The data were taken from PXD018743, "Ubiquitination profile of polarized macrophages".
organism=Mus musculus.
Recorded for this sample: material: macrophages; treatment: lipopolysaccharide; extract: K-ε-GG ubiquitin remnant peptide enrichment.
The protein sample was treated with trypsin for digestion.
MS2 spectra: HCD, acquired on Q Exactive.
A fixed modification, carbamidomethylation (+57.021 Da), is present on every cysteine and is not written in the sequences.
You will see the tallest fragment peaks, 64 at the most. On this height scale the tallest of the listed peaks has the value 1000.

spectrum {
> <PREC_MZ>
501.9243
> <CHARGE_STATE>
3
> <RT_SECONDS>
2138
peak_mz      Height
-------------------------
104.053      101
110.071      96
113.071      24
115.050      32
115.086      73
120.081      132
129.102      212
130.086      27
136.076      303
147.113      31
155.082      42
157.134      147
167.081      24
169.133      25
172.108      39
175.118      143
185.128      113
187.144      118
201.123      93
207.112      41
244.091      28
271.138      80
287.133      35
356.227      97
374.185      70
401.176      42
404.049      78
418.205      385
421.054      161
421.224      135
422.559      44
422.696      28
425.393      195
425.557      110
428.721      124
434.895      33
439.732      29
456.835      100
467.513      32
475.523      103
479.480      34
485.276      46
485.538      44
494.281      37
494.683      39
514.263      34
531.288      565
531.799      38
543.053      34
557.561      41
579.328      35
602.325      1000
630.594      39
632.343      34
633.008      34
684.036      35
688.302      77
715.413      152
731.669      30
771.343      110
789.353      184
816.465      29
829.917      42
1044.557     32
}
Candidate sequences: {"MK(gg)QGETLALNER": "99%"}
Monoisotopic mass: 1502.7511 Da; Stretches of unproven order: M1-K2, Q3-E5, N10-E11
Matched peaks: y1+ +R at 175.118; y3+ +NE at 418.205; y4+ +L at 531.288; y5+ +A at 602.325; y6+ +L at 715.413; y7+ +T at 816.465; b2+ +MK(gg) at 374.185; b5+ +QGE at 688.302; b6+ +T at 789.353; y2-NH3+ at 287.133; y3-NH3+ at 401.176; y4-NH3+ at 514.263; b6-H2O+ at 771.343; LA-CO internal at 157.134; LA internal at 185.128; NE internal at 244.091; immonium M at 104.053